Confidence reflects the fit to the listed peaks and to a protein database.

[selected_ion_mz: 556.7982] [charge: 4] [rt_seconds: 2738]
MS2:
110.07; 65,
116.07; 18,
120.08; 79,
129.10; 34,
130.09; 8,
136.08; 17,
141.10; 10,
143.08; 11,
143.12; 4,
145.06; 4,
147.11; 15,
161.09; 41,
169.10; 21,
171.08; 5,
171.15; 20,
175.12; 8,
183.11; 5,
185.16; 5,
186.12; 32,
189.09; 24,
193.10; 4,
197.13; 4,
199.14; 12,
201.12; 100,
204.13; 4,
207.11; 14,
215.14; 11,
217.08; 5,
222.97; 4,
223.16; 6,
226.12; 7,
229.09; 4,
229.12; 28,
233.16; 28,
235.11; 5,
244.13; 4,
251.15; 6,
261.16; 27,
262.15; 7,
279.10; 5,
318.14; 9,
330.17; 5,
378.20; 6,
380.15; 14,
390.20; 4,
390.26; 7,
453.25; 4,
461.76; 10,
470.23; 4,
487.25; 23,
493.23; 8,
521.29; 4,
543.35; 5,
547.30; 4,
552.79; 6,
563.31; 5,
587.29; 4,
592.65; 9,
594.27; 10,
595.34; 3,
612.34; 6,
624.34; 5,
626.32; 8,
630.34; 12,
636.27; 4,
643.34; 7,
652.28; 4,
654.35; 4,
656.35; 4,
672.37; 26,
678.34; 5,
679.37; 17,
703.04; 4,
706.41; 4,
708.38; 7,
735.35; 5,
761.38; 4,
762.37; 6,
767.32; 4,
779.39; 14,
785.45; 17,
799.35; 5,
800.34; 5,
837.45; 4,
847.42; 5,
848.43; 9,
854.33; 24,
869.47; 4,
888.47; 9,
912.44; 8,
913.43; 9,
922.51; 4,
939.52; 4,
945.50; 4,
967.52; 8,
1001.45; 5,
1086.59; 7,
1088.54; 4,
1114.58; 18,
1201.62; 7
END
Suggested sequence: TSFLVDRDTPGLHIGKPENK
How sure: high, 99%
PTMs: none
Calculated monoisotopic mass: 2223.1648 Da
Mass error: -0.5 ppm
Share of listed intensity explained: 41%
Protein: Short/branched chain specific acyl-CoA dehydrogenase, mitochondrial (ACADSB, P45954)
Taxon: Homo sapiens
Measured neutral mass: 2223.164 Da
Stretches of unproven order: V5-D6, R7-T9, P10-L12, G15-K16
Assigned peaks: Imm-F = 120.08, Imm-H = 110.07, a_2 = 161.09, y_1-H2O = 129.10, y_2 = 261.16, y_6 = 672.37, b_2 = 189.09, y_4 = 487.25, y_18^3+ = 679.37, y_7 = 785.45, y_1 = 147.11, y_17^3+ = 630.34, y_8^2+ = 461.76, y_16^2+ = 888.47, b_3-H2O = 318.14, y_16^3+ = 592.65, y_1-NH3 = 130.09, y_19^3+ = 708.38, b_17^3+ = 612.34, b_2-H2O = 171.08, y_8 = 922.51, y_4-NH3 = 470.23, b_16^2+ = 869.47, y_3 = 390.20, y_8-NH3^2+ = 453.25, y_6-H2O = 654.35, y_4^2+ = 244.13, y_14^3+ = 521.29, y_11^2+ = 595.34

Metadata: Sample species: Homo sapiens. Sample details: material: liver tissue; method: LC-MS/MS, Q Exactive HF. Peptide fragmentation: HCD.